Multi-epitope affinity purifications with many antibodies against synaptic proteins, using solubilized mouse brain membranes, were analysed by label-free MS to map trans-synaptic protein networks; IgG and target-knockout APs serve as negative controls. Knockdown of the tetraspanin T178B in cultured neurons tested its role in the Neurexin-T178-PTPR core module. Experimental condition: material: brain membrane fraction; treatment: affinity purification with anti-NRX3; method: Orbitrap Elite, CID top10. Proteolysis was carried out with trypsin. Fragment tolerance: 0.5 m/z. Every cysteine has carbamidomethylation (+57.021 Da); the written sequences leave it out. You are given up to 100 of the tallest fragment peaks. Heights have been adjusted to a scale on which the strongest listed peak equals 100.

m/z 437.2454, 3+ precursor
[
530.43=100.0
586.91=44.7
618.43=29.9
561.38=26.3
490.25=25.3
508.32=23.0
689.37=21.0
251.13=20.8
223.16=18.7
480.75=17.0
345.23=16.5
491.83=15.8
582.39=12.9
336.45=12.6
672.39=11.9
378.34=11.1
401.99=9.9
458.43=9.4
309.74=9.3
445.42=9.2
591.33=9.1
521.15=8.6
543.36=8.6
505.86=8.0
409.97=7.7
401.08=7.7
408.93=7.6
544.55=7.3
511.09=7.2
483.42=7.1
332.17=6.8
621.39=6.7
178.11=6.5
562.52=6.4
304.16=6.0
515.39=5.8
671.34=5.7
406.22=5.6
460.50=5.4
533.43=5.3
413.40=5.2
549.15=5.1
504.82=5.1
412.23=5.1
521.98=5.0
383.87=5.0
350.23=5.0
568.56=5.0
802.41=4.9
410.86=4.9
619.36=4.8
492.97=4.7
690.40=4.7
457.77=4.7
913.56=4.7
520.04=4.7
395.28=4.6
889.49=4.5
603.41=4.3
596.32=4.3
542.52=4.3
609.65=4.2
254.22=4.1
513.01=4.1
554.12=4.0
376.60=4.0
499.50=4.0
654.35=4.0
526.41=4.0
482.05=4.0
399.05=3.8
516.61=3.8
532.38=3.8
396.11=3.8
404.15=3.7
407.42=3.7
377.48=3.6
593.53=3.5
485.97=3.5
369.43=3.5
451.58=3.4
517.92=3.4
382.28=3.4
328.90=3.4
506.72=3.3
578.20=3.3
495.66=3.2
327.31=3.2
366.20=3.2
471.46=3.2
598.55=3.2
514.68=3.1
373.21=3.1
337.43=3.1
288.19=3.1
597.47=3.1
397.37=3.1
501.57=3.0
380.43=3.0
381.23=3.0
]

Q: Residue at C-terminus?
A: K, that is, lysine.

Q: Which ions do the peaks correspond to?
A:
- 561.38: y4
- 689.37: y5 +Q
- 345.23: y5++
- 802.41: y6 +L
- 401.99: y6++
- 889.49: y7 +S
- 445.42: y7++
- 480.75: y8++ +A
- 530.43: y9++ +V
- 586.91: y10++ +I
- 251.13: b2 +HI
- 350.23: b3 +V
- 508.32: b5 +AS
- 621.39: b6 +L
- 582.39: b10++
- 543.36: y4-H2O
- 672.39: y5-NH3
- 490.25: b5-H2O
- 223.16: a2
- 562.52: y4 M+1
- 690.40: y5 M+1

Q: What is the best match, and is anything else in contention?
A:
1) HIVASLQEREK (99%)

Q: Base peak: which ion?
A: That peak, m/z 530.43, is y9++: the last 9 residues (VASLQEREK), charge 2+.

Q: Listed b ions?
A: b2, b3, b5, b6 and b10.

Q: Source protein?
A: Palmitoyltransferase ZDHHC5 (Zdhhc5, Q8VDZ4, Mus musculus), residues 539 to 549 (shared; other genes: 1).